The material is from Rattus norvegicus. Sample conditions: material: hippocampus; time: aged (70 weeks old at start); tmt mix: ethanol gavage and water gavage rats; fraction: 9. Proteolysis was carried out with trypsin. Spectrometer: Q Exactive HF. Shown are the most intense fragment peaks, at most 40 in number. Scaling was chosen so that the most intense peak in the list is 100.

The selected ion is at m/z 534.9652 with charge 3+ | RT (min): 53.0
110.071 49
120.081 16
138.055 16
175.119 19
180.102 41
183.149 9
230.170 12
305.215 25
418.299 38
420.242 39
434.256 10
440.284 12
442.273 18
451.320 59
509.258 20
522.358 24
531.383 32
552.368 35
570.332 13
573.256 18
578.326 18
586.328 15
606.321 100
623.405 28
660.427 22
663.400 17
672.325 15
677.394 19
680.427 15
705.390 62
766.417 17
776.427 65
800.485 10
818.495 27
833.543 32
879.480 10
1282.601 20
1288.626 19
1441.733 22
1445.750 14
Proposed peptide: (tmtpro)-DWVAM(ox)QTK(tmtpro), probability 99%
Modifications: a TMTpro tag on the N-terminus, oxidation on M5 and a TMTpro tag on K8; Molecular formula: C59[13C]14H117N13[15N]4O20S; Monoisotopic mass: 1601.8733 Da; Share of listed intensity explained: 43%; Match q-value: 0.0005; Precursor neutral mass: 1601.874 Da
Matched peaks: 305.215 is tag ion | 420.242 is b1 | 451.320 is y1 | 552.368 is y2 | 578.326 is a2 | 606.321 is b2 | 663.400 is y3-NH3 | 677.394 is a3 | 680.427 is y3 | 705.390 is b3 | 776.427 is b4